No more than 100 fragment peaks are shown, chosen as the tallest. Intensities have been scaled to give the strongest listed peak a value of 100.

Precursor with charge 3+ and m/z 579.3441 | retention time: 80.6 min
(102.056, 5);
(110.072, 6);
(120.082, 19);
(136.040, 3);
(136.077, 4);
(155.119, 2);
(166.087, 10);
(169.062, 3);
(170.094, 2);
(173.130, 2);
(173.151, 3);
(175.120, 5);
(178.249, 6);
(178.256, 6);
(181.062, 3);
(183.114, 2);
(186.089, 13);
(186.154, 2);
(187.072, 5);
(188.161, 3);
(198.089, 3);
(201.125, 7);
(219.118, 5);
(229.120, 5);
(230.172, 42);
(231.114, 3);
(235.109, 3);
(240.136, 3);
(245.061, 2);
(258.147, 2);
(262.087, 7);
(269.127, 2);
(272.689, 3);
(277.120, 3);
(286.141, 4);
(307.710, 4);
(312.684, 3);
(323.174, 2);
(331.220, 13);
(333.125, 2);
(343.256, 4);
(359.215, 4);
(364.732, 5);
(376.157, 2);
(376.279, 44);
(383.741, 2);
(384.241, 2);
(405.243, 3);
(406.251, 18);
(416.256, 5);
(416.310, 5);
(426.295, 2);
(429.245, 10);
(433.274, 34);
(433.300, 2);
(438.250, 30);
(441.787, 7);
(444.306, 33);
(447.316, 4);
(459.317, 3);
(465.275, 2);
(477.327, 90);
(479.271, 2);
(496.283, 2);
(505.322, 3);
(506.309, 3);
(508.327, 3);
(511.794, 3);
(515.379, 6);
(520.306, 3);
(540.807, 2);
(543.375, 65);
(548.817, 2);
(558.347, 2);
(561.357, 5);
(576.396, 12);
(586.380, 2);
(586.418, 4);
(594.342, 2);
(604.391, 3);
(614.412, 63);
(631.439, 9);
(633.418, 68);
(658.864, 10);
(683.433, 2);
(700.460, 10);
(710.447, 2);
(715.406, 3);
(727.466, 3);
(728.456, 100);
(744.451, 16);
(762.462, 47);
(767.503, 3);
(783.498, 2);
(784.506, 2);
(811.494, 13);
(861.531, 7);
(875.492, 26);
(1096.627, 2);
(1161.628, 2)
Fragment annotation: y1 376.279; y2 477.327; y3 576.396; y4 633.418; y5 762.462; y6 861.531; b1 331.220; b2 444.306; b3 543.375; b4 614.412; b5 728.456; b6 875.492; y2-H2O 459.317; y5-H2O 744.451; b2-H2O 426.295; b5-H2O 710.447; b6-CH4SO 811.494; b9-CH4SO 1096.627; a2 416.310; a3 515.379; a4 586.418; a5 700.460; int EG-H2O 169.062; int VT-CO 173.130; int VT-H2O 183.114; int AN 186.089; int EG 187.072; int VT 201.125; int VE 229.120; int GVT-H2O 240.136; int GVT 258.147; int NM(ox) 262.087; int VEG 286.141; int ANM(ox) 333.125; int M(ox)VE 376.157; immonium E 102.056; whole tag 230.172
Potential peptides:
#1 (tmt)-TLVANM(ox)VEGVTK(tmt) (0.99)
Modified residues: a TMT 6/10/11-plex tag on the N-terminus, oxidation on M6 and a TMT 6/10/11-plex tag on K12; Formula: C70[13C]8H136N16[15N]2O23S; Calculated monoisotopic mass: 1734.9956 Da; Mass error: +8.6 ppm; Explained intensity: 70%; Taxon: Desulfitobacterium hafniense; Measured neutral mass: 1735.010 Da; Order not shown by the fragments: none

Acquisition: The sample analysed here came from Desulfitobacterium hafniense DCB-2. Sample details: strain: DCB-2; material: cells; extract: OFF-Gel peptide fraction; fraction: 02. Proteins were subjected to digestion with trypsin. Note that the data were acquired on Orbitrap Fusion Lumos with HCD fragmentation.